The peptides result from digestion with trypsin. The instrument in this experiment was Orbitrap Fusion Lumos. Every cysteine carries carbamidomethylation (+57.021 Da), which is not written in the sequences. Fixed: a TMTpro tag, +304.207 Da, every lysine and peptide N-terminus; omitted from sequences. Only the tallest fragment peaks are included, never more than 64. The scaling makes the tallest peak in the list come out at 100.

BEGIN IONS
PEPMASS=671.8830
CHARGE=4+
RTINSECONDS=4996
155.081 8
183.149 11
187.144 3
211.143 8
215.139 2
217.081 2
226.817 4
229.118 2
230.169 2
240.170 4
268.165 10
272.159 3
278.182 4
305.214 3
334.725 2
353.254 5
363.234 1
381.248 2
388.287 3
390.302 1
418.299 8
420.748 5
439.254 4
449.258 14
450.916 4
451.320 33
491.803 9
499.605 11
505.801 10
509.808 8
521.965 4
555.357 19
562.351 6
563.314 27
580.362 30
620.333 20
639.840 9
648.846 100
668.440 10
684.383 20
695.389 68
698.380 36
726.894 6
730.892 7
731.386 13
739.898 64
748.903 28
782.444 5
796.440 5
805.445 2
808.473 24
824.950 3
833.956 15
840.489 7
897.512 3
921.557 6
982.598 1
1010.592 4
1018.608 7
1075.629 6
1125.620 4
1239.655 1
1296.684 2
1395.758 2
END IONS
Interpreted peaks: 155.081 -> internal-GP; 183.149 -> internal-PL-CO; 187.144 -> internal-TI-CO; 211.143 -> internal-PL; 215.139 -> internal-TI; 229.118 -> internal-LD; 268.165 -> internal-IGP; 272.159 -> internal-TIG; 278.182 -> b2++; 305.214 -> intact tag; 334.725 -> b3++; 363.234 -> b4++; 381.248 -> internal-IGPL; 390.302 -> a1; 418.299 -> b1; 420.748 -> b5++; 439.254 -> internal-PLID; 449.258 -> b6++; 451.320 -> y1; 505.801 -> b7++; 509.808 -> y6++; 555.357 -> b2; 562.351 -> y2-H2O; 563.314 -> b8++; 580.362 -> y2; 620.333 -> b9++; 639.840 -> b10-H2O++; 648.846 -> b10++; 668.440 -> b3; 695.389 -> y3; 698.380 -> b11++; 739.898 -> b12-H2O++; 748.903 -> b12++; 796.440 -> b13-H2O++; 805.445 -> b13++; 808.473 -> y4; 824.950 -> b14-H2O++; 833.956 -> b14++; 840.489 -> b5; 897.512 -> b6; 921.557 -> y5; 982.598 -> a7; 1010.592 -> b7; 1018.608 -> y6; 1075.629 -> y7; 1125.620 -> b8; 1239.655 -> b9; 1296.684 -> b10; 1395.758 -> b11
Possible identities:
  LHIGDGLDNGVTIGPLIDEK (0.99)
Modifications: only the fixed ones
Molecular formula: C107[13C]14H200N26[15N]4O37
Monoisotopic mass: 2683.5042 Da
Precursor error: -0.5 ppm
Precursor neutral mass: 2683.503 Da